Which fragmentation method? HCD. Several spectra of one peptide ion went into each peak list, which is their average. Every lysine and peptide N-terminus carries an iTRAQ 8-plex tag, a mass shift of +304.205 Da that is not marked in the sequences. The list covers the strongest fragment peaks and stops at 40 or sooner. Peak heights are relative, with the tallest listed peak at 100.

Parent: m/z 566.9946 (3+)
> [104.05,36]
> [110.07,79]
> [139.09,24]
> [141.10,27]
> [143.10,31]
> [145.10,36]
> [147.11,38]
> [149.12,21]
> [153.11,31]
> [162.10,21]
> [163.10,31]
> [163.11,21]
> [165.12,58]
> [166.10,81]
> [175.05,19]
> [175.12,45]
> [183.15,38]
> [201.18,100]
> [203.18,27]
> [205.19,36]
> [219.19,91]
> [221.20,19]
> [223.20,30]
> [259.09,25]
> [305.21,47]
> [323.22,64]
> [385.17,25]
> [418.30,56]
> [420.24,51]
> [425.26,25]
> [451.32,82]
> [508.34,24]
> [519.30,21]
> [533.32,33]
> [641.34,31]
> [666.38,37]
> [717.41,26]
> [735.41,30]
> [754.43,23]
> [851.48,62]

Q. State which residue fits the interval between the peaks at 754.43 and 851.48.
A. The gap equals 97.05 and corresponds to proline (P), which has a residue mass of 97.05.

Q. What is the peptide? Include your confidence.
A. IDTTLPLTDIHR
P(correct): 99%
Other contenders: none in contention

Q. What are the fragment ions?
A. 175.12 -> y1, 425.26 -> y3, 641.34 -> y5, 754.43 -> y6, 851.48 -> y7, 418.30 -> b1, 533.32 -> b2, 735.41 -> b4, 717.41 -> b4-H2O, 110.07 -> imm(H), 305.21 -> intact tag

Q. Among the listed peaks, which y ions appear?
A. y1, y3, y5, y6 and y7.